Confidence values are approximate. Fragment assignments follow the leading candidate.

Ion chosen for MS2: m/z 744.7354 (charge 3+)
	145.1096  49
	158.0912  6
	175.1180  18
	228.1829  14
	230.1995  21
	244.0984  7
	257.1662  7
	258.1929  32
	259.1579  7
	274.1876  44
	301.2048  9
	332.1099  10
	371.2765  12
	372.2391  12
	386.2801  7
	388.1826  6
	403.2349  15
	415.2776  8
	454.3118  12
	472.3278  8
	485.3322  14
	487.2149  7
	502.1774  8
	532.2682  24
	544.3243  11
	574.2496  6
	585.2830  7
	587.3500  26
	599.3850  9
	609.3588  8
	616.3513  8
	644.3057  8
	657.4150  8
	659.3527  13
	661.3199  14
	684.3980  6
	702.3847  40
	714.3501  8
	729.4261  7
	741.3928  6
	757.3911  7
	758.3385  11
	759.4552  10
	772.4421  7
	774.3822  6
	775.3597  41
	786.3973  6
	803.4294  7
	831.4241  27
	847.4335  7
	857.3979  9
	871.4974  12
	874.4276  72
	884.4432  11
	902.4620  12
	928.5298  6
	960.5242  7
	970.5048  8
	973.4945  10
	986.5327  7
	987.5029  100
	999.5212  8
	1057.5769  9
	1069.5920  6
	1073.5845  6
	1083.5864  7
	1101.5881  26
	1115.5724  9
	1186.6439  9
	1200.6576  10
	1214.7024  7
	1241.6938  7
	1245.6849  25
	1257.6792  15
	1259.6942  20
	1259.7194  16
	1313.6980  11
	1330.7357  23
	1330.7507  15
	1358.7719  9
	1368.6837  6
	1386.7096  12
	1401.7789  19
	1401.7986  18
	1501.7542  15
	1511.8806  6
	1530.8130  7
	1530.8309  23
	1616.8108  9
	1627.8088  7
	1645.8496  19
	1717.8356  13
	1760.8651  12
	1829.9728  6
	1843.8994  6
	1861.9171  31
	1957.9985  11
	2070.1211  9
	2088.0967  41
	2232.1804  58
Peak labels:
- 175.1180: y1
- 274.1876: y2
- 403.2349: y3
- 532.2682: y4
- 661.3199: y5
- 775.3597: y6
- 388.1826: y6(2+)
- 874.4276: y7
- 987.5029: y8
- 1259.7194: y9
- 1330.7507: y10
- 1401.7789: y11
- 1530.8309: y12
- 1645.8496: y13
- 1760.8651: y14
- 1861.9171: y15
- 258.1929: b1
- 371.2765: b2
- 472.3278: b3
- 587.3500: b4
- 702.3847: b5
- 831.4241: b6
- 902.4620: b7
- 973.4945: b8
- 1245.6849: b9
- 1358.7719: b10
- 729.4261: b11(2+)
- 1829.9728: b14
- 158.0912: y1-17
- 758.3385: y6-17
- 857.3979: y7-17
- 1241.6938: y9-18
- 1313.6980: y10-17
- 757.3911: y12-17(2+)
- 1627.8088: y13-18
- 1843.8994: y15-18
- 1957.9985: y16-17
- 454.3118: b3-18
- 884.4432: b7-18
- 230.1995: a1
- 803.4294: a6
- 332.1099: internal TDD
- 415.2776: internal AAK(itraq4)
- 502.1774: internal NEEE
- 544.3243: internal EAAK(itraq4)
- 145.1096: cleaved tag
First choice: (itraq4)-LLTDDEAAK(itraq4)LVNEEEVR (secure, 99%)
Calculated monoisotopic mass: 2231.1889 Da
Precursor mass error: -2.0 ppm
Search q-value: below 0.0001
From protein: ATP-dependent protease ATPase subunit HslU (hslU, B5ENS6)
Residues: 220-236
Organism: Acidithiobacillus ferrooxidans
Observed mass: 2231.184 Da

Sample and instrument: The sample is from Acidithiobacillus ferrooxidans ATCC 53993. The sample: strain: ATCC 53993; material: cells; itraq mix: control (114), adapted to 100 mM CdSO4 (115), 60 min shock in 75 mM CdSO4 (116). Digested with trypsin. Note that the instrument was TripleTOF 5600.